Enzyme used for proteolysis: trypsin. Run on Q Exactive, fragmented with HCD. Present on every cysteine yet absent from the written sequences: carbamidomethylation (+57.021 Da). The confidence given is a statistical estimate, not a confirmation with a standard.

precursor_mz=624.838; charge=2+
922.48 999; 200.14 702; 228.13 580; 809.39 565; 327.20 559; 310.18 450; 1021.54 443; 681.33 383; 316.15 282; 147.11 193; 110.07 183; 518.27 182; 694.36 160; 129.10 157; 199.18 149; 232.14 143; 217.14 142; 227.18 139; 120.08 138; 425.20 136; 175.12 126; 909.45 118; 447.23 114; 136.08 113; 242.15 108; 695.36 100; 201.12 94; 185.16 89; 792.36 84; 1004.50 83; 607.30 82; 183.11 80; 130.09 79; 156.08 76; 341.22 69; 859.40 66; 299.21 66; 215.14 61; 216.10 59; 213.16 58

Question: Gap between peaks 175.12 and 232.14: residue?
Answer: Gap: 57.02 | Match: glycine (G) | Residue mass: 57.02

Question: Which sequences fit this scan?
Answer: NLVIQYASQGR
Match confidence: 99%
Other candidates: none

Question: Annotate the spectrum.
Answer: 136.08 [immonium Y], 175.12 [y1], 185.16 [internal LV-CO], 200.14 [a2], 213.16 [internal LV], 216.10 [internal SQ], 228.13 [b2], 232.14 [y2], 242.15 [internal IQ], 299.21 [a3], 310.18 [b3-NH3], 327.20 [b3], 341.22 [internal VIQ], 447.23 [y4], 518.27 [y5], 681.33 [y6], 792.36 [y7-NH3], 809.39 [y7], 922.48 [y8], 1021.54 [y9]

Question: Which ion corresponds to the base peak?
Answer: mz=922.48; ion=y8; description=the last 8 residues (IQYASQGR), charge 1+

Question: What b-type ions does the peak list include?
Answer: b2 and b3.

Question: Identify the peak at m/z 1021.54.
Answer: What appears at m/z 1021.54 is y9, namely the last 9 residues (VIQYASQGR), charge 1+.